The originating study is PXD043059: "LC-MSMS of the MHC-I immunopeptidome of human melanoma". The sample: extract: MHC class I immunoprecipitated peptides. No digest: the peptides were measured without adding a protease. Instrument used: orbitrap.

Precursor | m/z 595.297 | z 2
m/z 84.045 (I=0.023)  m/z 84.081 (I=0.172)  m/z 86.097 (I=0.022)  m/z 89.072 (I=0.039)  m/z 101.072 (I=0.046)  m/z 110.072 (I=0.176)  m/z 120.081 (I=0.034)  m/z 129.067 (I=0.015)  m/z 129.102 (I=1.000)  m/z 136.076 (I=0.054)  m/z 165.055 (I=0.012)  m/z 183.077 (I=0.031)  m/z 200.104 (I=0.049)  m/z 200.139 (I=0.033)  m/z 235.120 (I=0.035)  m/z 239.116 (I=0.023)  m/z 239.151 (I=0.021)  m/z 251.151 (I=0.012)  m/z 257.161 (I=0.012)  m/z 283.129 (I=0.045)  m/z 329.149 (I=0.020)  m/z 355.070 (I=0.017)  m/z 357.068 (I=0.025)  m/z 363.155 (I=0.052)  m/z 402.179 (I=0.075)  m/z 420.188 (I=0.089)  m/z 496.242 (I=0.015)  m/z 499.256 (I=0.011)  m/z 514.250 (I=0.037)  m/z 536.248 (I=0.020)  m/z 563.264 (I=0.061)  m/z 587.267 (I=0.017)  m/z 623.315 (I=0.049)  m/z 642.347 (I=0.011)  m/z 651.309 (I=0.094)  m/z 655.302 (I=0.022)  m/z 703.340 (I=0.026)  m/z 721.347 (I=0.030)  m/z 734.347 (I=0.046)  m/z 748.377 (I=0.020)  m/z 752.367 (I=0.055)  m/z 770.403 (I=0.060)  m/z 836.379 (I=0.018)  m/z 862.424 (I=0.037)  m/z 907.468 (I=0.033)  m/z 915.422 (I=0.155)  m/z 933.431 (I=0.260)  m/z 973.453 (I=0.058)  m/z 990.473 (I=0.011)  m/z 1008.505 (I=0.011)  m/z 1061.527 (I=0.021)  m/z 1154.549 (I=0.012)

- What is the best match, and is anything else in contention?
  GAKPDSTLHTY
Confidence in the match: very strong
Also possible: none found

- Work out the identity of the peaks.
  283.129 y2, 420.188 y3, 721.347 y6, 836.379 y7, 933.431 y8, 1061.527 y9, 129.067 b2, 257.161 b3, 770.403 b8, 907.468 b9, 1008.505 b10, 402.179 y3-18, 703.340 y6-18, 915.422 y8-18, 239.151 b3-18, 496.242 b10-17^2, 101.072 a2, 514.250 int PDSTL, 651.309 int PDSTLH, 84.081 imm K-17, 86.097 imm L/I, 110.072 imm H, 136.076 imm Y